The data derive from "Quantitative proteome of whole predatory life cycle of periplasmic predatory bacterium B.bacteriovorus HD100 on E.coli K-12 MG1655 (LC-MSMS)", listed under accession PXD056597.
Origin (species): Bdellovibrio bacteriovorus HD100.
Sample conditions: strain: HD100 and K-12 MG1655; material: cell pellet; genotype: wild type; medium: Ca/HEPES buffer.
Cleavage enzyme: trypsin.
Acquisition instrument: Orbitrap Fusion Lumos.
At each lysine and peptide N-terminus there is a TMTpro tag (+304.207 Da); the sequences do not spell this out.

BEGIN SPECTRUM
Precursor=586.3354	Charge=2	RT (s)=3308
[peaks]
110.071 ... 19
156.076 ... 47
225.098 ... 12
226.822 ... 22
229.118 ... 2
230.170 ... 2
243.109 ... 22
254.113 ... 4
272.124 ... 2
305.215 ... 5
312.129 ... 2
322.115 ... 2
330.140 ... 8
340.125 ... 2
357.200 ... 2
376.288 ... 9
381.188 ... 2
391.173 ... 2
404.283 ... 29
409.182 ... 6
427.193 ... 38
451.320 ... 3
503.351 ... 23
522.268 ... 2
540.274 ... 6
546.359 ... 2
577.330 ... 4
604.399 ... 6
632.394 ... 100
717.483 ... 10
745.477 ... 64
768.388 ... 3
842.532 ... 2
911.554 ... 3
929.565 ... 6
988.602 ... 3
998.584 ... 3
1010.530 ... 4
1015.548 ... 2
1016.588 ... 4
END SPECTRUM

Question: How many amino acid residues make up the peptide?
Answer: Number of residues: 8.

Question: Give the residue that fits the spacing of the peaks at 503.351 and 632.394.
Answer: The difference is 129.043, which corresponds to glutamate (E), residue mass 129.043.

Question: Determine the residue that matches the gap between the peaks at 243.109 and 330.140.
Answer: gap=87.031; residue=serine (S); residue mass=87.032

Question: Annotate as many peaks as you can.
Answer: 156.076 -> y1; 243.109 -> y2; 330.140 -> y3; 427.193 -> y4; 540.274 -> y5; 768.388 -> y7; 404.283 -> b1; 503.351 -> b2; 632.394 -> b3; 745.477 -> b4; 842.532 -> b5; 929.565 -> b6; 1016.588 -> b7; 225.098 -> y2-H2O; 312.129 -> y3-H2O; 409.182 -> y4-H2O; 522.268 -> y5-H2O; 911.554 -> b6-H2O; 998.584 -> b7-H2O; 376.288 -> a1; 604.399 -> a3; 717.483 -> a4; 988.602 -> a7; 577.330 -> prec-H2O++; 229.118 -> int(VE); 254.113 -> int(PSS-H2O); 272.124 -> int(PSS); 110.071 -> imm. H; 305.215 -> cleaved tag

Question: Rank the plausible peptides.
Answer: VVELPSSH (prob. 99%)

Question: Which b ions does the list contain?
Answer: b1, b2, b3, b4, b5, b6 and b7.

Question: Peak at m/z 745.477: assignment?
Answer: Peak m/z 745.477 -> b4: the first 4 residues (VVEL), charge 1+.

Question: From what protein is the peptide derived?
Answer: Glutamine--tRNA ligase (glnS, Q6MN89), residues 557 to 564.

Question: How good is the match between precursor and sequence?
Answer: The theoretical value, m/z 586.3357, yields a relative error of -0.6 ppm.